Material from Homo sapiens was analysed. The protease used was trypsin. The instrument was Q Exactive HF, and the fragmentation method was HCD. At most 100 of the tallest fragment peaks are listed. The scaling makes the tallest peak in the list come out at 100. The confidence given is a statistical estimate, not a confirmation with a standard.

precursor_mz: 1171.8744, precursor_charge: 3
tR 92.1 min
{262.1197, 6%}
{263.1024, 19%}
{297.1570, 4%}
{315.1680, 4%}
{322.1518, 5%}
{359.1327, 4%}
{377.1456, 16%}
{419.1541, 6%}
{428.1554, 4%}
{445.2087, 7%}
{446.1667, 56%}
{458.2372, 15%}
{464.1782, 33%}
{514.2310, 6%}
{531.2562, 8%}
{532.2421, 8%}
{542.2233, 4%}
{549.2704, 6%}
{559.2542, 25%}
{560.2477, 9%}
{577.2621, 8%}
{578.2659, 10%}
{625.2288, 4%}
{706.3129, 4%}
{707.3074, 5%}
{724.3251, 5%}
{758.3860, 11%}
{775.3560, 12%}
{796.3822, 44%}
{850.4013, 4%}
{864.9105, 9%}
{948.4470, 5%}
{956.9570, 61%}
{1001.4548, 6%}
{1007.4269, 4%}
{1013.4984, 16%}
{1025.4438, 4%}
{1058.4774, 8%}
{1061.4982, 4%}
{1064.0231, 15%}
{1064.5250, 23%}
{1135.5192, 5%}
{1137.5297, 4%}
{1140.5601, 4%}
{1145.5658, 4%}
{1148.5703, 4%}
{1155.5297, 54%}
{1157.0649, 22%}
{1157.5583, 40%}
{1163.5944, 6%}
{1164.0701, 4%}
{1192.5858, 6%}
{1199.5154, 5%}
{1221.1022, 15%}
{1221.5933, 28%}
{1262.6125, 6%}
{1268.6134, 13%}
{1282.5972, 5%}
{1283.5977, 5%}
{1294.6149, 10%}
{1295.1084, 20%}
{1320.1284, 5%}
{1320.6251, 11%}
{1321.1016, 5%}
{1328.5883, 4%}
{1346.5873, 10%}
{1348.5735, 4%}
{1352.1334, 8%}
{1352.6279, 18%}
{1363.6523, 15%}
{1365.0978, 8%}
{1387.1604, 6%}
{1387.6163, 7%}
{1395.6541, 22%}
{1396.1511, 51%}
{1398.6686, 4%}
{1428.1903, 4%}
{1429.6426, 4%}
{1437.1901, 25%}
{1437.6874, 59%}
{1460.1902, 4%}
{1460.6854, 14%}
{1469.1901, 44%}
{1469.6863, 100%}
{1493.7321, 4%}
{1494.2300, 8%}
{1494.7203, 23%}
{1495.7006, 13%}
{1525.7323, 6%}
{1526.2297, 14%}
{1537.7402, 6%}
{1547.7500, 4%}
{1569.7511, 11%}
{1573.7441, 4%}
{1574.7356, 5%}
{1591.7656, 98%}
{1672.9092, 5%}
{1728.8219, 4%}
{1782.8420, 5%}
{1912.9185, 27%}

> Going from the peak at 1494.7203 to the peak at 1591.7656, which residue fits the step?
A difference of 97.0453 is observed; it matches proline (P), residue mass 97.0528.

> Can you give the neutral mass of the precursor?
A neutral mass of 3512.601 Da follows from (m/z − 1.00728) × 3.

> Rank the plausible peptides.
{"DFNSIFSDM[+15.9949]GAWTLPSHPPELPGPESETPGER": 0.99}

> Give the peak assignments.
262.1197 int(FN) | 263.1024 b2 | 297.1570 int(NSI-H2O) | 315.1680 int(NSI) | 322.1518 int(PSH) | 359.1327 b3-H2O | 377.1456 b3 | 446.1667 b4-H2O | 458.2372 y4 | 464.1782 b4 | 549.2704 a5 | 559.2542 b5-H2O | 577.2621 b5 | 578.2659 y11++ | 706.3129 b6-H2O | 707.3074 b6-NH3 | 724.3251 b6 | 775.3560 y7 | 796.3822 y15++ | 864.9105 y16++ | 948.4470 y18-NH3++ | 956.9570 y18++ | 1001.4548 y9 | 1013.4984 y19++ | 1058.4774 y10 | 1064.0231 y20++ | 1064.5250 y20++ iso1 | 1137.5297 y11-H2O | 1148.5703 y21-NH3++ | 1155.5297 y11 | 1157.0649 y21++ | 1157.5583 y21++ iso1 | 1192.5858 y22++ | 1221.1022 y23++ | 1221.5933 y23++ iso1 | 1262.6125 y24-CH4SO++ | 1268.6134 y12 | 1294.6149 y24++ | 1295.1084 y24++ iso1 | 1320.1284 y25-CH4SO++ | 1320.6251 y25-CH4SO++ iso1 | 1352.1334 y25++ | 1352.6279 y25++ iso1 | 1395.6541 y26++ | 1396.1511 y26++ iso1 | 1460.1902 y27-H2O++ | 1460.6854 y27-NH3++ | 1469.1901 y27++ | 1469.6863 y27++ iso1 | 1494.7203 y14 | 1525.7323 y28++ | 1526.2297 y28++ iso1 | 1573.7441 y15-H2O | 1574.7356 y15-NH3 | 1591.7656 y15 | 1728.8219 y16 | 1912.9185 y18

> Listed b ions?
b2, b3, b4, b5 and b6.

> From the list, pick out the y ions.
y4, y7, y9, y10, y11, y12, y14, y15, y16, y18, y19, y20, y21, y22, y23, y24, y25, y26, y27 and y28.

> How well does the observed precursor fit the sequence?
That is an error of +5.2 ppm, since the calculated m/z is 1171.8683.